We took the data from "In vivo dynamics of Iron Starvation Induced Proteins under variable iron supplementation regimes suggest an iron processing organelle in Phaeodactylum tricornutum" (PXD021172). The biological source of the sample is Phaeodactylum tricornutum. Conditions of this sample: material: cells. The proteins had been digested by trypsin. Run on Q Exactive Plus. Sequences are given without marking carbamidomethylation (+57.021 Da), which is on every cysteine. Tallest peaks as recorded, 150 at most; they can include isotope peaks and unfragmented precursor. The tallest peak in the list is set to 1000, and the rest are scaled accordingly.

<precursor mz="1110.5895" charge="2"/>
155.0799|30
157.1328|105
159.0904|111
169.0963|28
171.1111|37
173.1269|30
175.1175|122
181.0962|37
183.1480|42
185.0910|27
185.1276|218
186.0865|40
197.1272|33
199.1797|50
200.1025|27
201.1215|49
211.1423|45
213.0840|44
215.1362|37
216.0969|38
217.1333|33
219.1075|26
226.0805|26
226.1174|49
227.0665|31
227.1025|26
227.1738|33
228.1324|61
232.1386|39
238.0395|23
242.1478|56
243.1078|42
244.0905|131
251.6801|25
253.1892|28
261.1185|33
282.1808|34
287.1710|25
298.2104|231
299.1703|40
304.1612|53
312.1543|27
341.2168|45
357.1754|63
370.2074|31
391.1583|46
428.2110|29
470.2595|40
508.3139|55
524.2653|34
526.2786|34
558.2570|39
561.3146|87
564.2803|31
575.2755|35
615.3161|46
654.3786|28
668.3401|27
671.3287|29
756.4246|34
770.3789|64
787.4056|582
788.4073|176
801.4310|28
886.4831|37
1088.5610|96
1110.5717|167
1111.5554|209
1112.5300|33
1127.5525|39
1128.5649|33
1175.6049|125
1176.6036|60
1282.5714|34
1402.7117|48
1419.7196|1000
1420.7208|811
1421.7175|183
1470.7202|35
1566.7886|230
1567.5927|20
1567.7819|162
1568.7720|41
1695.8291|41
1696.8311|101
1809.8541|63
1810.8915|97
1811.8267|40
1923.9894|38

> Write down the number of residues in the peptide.
A total of 19 residues.

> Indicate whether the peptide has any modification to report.
No, nothing to report.

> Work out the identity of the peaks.
a2 157.1328; imm W 159.0904; internal-TV-CO 173.1269; y1 175.1175; b2 185.1276; internal-VP 197.1272; internal-LL-CO 199.1797; internal-TV 201.1215; internal-NE-CO 216.0969; internal-NE-H2O 226.0805; internal-PE 227.1025; internal-LL 227.1738; internal-LN 228.1324; internal-NE 244.0905; b3 298.2104; internal-LLN 341.2168; internal-LNE 357.1754; internal-NEF 391.1583; internal-LLNE 470.2595; b5-NH3 508.3139; y4 561.3146; b6 654.3786; y6-NH3 770.3789; y6 787.4056; y6 13C 788.4073; y7 886.4831; y9 1088.5610; y10 1175.6049; y10 13C 1176.6036; y12-NH3 1402.7117; y12 1419.7196; y12 13C 1420.7208; y12 13C2 1421.7175; y13 1566.7886; y13 13C 1567.7819; y13 13C2 1568.7720; y14 1695.8291; y15 1809.8541

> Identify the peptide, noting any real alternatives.
ALLLNEFPFSTTVPESWIR (prob. 99%)

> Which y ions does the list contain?
y1, y4, y6, y7, y9, y10, y12, y13, y14 and y15.

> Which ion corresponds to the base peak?
The annotation at m/z 1419.7196 is y12, which stands for the last 12 residues (PFSTTVPESWIR), charge 1+.